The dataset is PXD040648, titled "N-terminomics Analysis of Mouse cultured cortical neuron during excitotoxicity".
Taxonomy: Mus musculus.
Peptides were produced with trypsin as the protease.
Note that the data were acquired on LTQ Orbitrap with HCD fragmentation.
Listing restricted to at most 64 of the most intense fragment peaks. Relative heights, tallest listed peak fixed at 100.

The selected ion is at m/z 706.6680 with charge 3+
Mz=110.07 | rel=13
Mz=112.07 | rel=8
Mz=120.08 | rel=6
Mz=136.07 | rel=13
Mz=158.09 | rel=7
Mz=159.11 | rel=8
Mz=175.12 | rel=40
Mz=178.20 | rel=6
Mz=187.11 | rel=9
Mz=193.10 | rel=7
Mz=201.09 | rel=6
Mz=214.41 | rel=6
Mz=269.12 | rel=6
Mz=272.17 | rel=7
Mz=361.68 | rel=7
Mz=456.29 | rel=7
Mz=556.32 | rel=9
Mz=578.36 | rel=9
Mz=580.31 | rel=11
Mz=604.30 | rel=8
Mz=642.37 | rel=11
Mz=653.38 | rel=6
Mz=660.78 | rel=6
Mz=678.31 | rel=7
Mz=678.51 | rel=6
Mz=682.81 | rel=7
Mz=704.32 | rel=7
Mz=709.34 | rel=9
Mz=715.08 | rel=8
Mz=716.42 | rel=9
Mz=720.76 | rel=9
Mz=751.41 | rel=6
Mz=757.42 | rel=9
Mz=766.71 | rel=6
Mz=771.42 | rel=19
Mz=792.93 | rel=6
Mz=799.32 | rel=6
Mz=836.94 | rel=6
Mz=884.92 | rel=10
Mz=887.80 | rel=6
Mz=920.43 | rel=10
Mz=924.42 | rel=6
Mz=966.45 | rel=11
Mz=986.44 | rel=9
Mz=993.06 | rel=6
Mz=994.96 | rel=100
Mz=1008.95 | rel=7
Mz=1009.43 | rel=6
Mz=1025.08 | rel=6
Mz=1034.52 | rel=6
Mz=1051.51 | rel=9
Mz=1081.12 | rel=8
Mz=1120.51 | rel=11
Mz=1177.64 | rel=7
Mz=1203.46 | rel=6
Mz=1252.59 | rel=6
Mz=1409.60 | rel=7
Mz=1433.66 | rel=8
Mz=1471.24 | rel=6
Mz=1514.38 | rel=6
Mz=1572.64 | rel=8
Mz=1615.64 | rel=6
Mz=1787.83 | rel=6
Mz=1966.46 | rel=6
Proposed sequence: (+28.03)-TGYGGGFNERENVEYIER
Match probability: 0.40
Neutral mass: 2116.982 Da
Identified fragments:
120.08 → imm(F)
136.07 → imm(Y)
158.09 → y1-NH3
159.11 → a2
175.12 → y1
187.11 → b2
580.31 → y4
604.30 → y9++
884.92 → y15++
966.45 → y16++
986.44 → y17-NH3++
994.96 → y17++
1051.51 → y8
1433.66 → y11-NH3